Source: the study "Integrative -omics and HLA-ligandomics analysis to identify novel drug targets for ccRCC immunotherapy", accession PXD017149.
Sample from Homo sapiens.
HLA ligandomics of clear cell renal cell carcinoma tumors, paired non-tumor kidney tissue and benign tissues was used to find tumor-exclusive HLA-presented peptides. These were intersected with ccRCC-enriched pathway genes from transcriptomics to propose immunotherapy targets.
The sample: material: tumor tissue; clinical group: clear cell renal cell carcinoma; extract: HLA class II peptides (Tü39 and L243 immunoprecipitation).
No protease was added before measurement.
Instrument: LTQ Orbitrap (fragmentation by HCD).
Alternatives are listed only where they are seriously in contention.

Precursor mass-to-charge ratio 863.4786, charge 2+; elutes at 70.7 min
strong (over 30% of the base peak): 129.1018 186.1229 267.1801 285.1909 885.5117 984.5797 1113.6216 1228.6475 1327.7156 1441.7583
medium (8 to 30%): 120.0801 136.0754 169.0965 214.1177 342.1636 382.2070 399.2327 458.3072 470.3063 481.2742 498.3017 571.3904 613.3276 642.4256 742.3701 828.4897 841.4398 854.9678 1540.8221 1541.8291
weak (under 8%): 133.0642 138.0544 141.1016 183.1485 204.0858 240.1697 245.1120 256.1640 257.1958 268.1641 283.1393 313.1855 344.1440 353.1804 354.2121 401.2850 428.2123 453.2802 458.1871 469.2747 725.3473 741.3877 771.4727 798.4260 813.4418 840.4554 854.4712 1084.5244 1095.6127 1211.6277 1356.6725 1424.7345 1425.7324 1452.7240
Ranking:
1. GKVNVDEVGGEALGRLL - secure, 99%
Molecular formula: C74H128N22O25 | Monoisotopic mass: 1724.9421 Da | Explained intensity: 84% | Bond coverage: 14 of 16 | Taxon: Homo sapiens | Measured neutral mass: 1724.943 Da
What each peak is:
mz,ion
401.2850,y3
458.3072,y4
571.3904,y5
642.4256,y6
771.4727,y7
828.4897,y8
885.5117,y9
984.5797,y10
1113.6216,y11
1228.6475,y12
1327.7156,y13
1441.7583,y14
1540.8221,y15
186.1229,b2
285.1909,b3
399.2327,b4
498.3017,b5
613.3276,b6
742.3701,b7
841.4398,b8
1084.5244,b11
741.3877,b15^2+
1095.6127,y11-18
1211.6277,y12-17
1424.7345,y14-17
169.0965,b2-17
267.1801,b3-18
268.1641,b3-17
382.2070,b4-17
481.2742,b5-17
725.3473,b7-17
257.1958,a3
470.3063,a5
813.4418,a8
854.4712,precursor-18^2+
854.9678,precursor-17^2+
214.1177,int VN
313.1855,int VNV
344.1440,int VDE
428.2123,int VNVD
458.1871,int NVDE
1425.7324,y14-17 13C
1541.8291,y15 13C